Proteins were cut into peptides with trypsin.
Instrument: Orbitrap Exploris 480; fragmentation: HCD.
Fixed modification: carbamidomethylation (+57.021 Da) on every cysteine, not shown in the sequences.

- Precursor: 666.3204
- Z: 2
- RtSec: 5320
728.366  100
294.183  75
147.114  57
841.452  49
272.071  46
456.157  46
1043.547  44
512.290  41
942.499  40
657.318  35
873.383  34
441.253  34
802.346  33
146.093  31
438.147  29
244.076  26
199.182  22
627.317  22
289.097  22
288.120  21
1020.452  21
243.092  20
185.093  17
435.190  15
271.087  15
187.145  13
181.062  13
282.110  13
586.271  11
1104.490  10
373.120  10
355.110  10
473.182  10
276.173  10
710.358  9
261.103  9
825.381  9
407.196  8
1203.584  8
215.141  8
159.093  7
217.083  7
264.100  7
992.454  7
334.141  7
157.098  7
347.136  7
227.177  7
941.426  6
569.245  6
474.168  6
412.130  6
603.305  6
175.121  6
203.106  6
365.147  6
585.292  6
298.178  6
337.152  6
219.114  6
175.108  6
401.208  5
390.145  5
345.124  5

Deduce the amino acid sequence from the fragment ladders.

The neutral mass calculated from the precursor m/z 666.3204 and charge 2+ is 1330.626 Da.

The y series is read from the C-terminus and starts from water plus a proton (19.018):
y1 147.114: +128.096 = K
y2 294.183: +147.069 = F
y3 441.253: +147.070 = F
y4 512.290: +71.037 = A
y5 627.317: +115.027 = D
y6 728.366: +101.049 = T
y7 841.452: +113.086 = L/I
y8 942.499: +101.047 = T
y9 1043.547: +101.048 = T
y10 1203.584: +160.037 = C(+57.02)
Mass difference, last y ion to MH+: 128.05 = Q

From a start of one proton (1.007), the b ions read from the N-terminal end:
b2 289.097: +288.090 = a gap (could be C(+57.02) + Q, in either order)
b3 390.145: +101.048 = T

The peptide in the match is QCTTITDAFFK, at 1330.623 Da by calculation. The steps do not tell L from I, so the letters chosen there are not shown by the ladders.

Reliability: 0.99
Peak annotations: 147.114 -> y(1); 175.108 -> internal TT-CO; 185.093 -> internal TT-H2O; 187.145 -> internal TI-CO; 203.106 -> internal TT; 215.141 -> internal TI; 217.083 -> internal TD; 219.114 -> internal AF; 261.103 -> a(2); 271.087 -> b(2)-H2O; 272.071 -> b(2)-NH3; 276.173 -> y(2)-H2O; 288.120 -> internal TDA; 289.097 -> b(2); 294.183 -> y(2); 334.141 -> internal DAF; 373.120 -> b(3)-NH3; 390.145 -> b(3); 401.208 -> internal ITDA; 435.190 -> internal TDAF; 441.253 -> y(3); 473.182 -> b(4)-H2O; 474.168 -> b(4)-NH3; 512.290 -> y(4); 586.271 -> b(5)-H2O; 627.317 -> y(5); 657.318 -> precursor-H2O++; 710.358 -> y(6)-H2O; 728.366 -> y(6); 802.346 -> b(7)-H2O; 841.452 -> y(7); 873.383 -> b(8)-H2O; 942.499 -> y(8); 1020.452 -> b(9)-H2O; 1043.547 -> y(9); 1203.584 -> y(10)